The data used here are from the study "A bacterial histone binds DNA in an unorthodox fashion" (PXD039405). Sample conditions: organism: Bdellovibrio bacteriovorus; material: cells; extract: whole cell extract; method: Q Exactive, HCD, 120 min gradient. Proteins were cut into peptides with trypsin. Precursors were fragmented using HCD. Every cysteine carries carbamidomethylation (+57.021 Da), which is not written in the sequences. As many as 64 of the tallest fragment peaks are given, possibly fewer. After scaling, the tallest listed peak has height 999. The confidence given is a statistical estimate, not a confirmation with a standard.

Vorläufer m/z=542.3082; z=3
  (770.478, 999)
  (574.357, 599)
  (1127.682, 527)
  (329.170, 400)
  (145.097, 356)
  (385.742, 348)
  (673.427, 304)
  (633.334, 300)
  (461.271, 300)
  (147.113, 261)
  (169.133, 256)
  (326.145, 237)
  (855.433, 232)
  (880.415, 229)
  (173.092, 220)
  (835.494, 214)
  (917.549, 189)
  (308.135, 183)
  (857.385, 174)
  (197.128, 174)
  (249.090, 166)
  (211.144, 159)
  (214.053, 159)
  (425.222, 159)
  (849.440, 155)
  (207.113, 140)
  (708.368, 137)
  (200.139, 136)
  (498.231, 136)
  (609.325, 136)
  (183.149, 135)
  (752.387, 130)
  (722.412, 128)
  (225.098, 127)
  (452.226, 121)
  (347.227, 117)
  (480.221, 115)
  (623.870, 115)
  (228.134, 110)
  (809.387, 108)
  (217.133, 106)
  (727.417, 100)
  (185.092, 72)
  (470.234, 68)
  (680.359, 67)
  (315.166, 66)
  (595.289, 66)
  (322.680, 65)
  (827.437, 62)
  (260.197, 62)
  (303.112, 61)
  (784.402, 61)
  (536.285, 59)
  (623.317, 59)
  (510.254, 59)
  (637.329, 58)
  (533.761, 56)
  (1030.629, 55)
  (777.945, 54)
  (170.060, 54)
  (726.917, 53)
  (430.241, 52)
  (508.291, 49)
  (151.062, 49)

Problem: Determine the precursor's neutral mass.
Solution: First m/z − 1.00728, then × 3: 1623.903 Da.

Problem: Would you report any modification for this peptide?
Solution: Modifications to report: none.

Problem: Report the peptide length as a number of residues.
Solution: The peptide has 15 residues.

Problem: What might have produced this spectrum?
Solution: ATTSHPLFPVLNSLK
Conf.: secure, 99%
Close rivals: none in contention

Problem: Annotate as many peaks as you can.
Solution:
mz,ion
145.097,a2
147.113,y1
169.133,internal PV-CO
173.092,b2
183.149,internal PL-CO
197.128,internal PV
200.139,internal LN-CO
211.144,internal PL
225.098,internal SH
228.134,internal LN
260.197,y2
308.135,internal TSH-H2O
315.166,internal LNS
326.145,internal TSH
347.227,y3
385.742,y7^2
461.271,y4
470.234,a5
480.221,b5-H2O
498.231,b5
574.357,y5
595.289,b6
623.870,y11-H2O^2
673.427,y6
708.368,b7
726.917,y13^2
770.478,y7
827.437,a8
855.433,b8
917.549,y8
1030.629,y9
1127.682,y10